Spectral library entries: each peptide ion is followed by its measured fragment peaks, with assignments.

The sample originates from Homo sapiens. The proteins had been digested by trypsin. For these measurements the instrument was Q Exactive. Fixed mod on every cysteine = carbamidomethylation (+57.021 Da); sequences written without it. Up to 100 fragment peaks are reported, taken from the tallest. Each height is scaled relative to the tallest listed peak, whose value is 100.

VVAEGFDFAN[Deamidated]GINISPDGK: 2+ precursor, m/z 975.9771
120.081:14% (immonium F)
129.102:7% (y1-H2O)
147.113:6% (y1)
157.097:2% (int. SP-CO)
171.113:8% (int. VA)
171.149:59% (a2)
173.092:7% (int. AE-CO)
177.101:4% (int. GF-CO)
185.091:2% (int. SP)
186.123:5% (y2-H2O)
187.071:5% (int. EG)
199.144:76% (b2)
201.087:27% (int. AE)
204.134:40% (y2)
205.097:2% (int. GF)
217.823:13%
225.159:4%
228.135:2% (int. IN)
258.108:24% (int. AEG)
263.103:5% (int. FD)
270.109:4% (int. PDG)
270.181:37% (b3)
273.195:4%
300.120:2% (int. SPD)
300.154:10% (int. VAE)
301.190:4%
305.785:4%
316.127:4% (int. EGF-H2O)
319.161:10% (y3)
320.125:9% (int. GFD)
329.181:3%
334.139:6% (int. EGF)
354.210:3%
357.181:8%
371.227:6% (a4)
377.182:8%
391.161:3% (int. FAN[Deamidated]G)
397.171:7%
398.204:10% (y4-H2O)
399.225:11% (b4)
405.175:4% (int. AEGF)
415.196:2%
416.214:99% (y4)
428.248:4% (a5)
431.154:9%
433.207:4%
449.167:8% (int. EGFD)
456.243:6% (b5)
459.226:2%
476.249:6%
485.233:13% (y5-H2O)
502.190:7%
503.246:100% (y5)
510.248:2%
513.264:5%
520.205:16%
538.229:4%
558.291:2%
575.311:5%
578.224:6%
584.300:4%
600.293:2%
601.263:2%
603.310:4% (b6)
616.327:14% (y6)
617.321:4%
619.275:4%
649.261:4%
667.268:4%
671.332:2%
700.326:4% (b7-H2O)
709.350:4%
713.338:3%
718.342:8% (b7)
730.372:28% (y7)
738.312:5%
766.340:4%
837.386:4%
843.445:6%
846.398:2%
847.389:2%
853.326:2%
865.403:4% (b8)
883.421:2%
885.519:2%
900.477:31% (y9)
936.444:4% (b9)
997.485:2% (y10-H2O)
998.468:2%
1015.504:58% (y10)
1068.523:2% (y11-H2O)
1086.542:42% (y11)
1233.611:21% (y12)
1250.555:2%
1331.627:2%
1348.639:22% (y13)
1495.681:5%
1552.735:13% (y15)
1752.798:3% (y17)
1753.767:2%
Assignment confidence: 0.99